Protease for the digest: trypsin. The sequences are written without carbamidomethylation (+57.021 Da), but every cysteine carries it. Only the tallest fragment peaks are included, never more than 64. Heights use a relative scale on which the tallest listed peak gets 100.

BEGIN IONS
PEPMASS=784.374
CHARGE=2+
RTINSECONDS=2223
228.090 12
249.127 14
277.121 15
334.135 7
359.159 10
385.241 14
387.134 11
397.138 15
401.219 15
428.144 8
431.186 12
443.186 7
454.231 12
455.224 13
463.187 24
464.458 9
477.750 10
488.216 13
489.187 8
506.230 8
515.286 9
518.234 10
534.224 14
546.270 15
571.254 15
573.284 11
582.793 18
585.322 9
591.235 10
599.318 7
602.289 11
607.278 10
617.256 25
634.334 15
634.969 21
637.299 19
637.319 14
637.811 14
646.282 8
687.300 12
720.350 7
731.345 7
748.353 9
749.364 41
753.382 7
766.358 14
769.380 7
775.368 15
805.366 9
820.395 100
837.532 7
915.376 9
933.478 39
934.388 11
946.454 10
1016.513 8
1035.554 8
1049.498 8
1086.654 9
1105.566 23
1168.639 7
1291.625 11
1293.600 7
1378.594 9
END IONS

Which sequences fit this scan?
FEGEATLADLMQSR
Match probability: 0.99

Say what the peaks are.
{"a2+": 249.127, "b2+": 277.121, "b3+": 334.135, "internal GEAT": 359.159, "b4+": 463.187, "internal DLMQ": 488.216, "b5+": 534.224, "b6-H2O+": 617.256, "y5+": 634.334, "y12-H2O++": 637.319, "y12-NH3++": 637.811, "y6-H2O+": 731.345, "b7+": 748.353, "y6+": 749.364, "p-H2O++": 775.368, "y7+": 820.395, "y8+": 933.478, "y9-H2O+": 1016.513, "y10+": 1105.566, "y12+": 1291.625}

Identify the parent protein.
Serine/threonine-protein kinase STN7, chloroplastic-like isoform X1 (LOC104249004, A0A1U7YY65, Nicotiana sylvestris), residues 232 to 245; number of other genes with the same peptide: 1.

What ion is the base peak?
m/z 820.395 corresponds to y7+, i.e. the last 7 residues (ADLMQSR), charge 1+.

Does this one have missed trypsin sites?
Zero.

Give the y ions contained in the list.
y5, y6, y7, y8, y10 and y12.